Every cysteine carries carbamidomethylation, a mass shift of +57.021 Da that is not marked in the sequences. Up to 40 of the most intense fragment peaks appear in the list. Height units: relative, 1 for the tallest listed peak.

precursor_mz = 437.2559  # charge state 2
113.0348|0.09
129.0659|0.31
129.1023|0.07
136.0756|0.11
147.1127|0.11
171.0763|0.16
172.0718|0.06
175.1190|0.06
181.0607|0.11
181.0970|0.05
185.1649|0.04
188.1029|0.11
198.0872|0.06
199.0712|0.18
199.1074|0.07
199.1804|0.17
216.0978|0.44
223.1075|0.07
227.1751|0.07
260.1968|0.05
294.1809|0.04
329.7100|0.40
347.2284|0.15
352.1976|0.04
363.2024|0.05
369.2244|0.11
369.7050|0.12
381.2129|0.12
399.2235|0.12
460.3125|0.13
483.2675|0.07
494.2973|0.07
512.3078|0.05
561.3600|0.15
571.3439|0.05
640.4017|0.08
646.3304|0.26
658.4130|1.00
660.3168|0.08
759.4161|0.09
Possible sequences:
#1 TNPTLSLK	high, 99%
Modified residues: none; Elemental formula: C38H68N10O13; Protein: chitin deacetylase (A0A0F7SFQ4); Taxon: Phaffia rhodozyma; Observed mass: 872.497 Da
Annotation: 129.1023 -> y1-H2O; 147.1127 -> y1; 181.0970 -> int PT-H2O; 188.1029 -> a2; 198.0872 -> b2-H2O; 199.0712 -> b2-NH3; 199.1074 -> int PT; 216.0978 -> b2; 260.1968 -> y2; 329.7100 -> y6++; 347.2284 -> y3; 399.2235 -> int PTLS; 460.3125 -> y4; 512.3078 -> int PTLSL; 561.3600 -> y5; 640.4017 -> y6-H2O; 658.4130 -> y6

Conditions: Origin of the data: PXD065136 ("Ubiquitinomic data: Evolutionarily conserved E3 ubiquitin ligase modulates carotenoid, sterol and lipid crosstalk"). The biological source of the sample is Phaffia rhodozyma. Recorded for this sample: strain: CBS 6938; material: cells; time: 12 h culture; extract: K-ε-GG ubiquitin remnant peptide enrichment. Protein cleavage by trypsin. MS2 spectra: HCD, acquired on Q Exactive HF-X.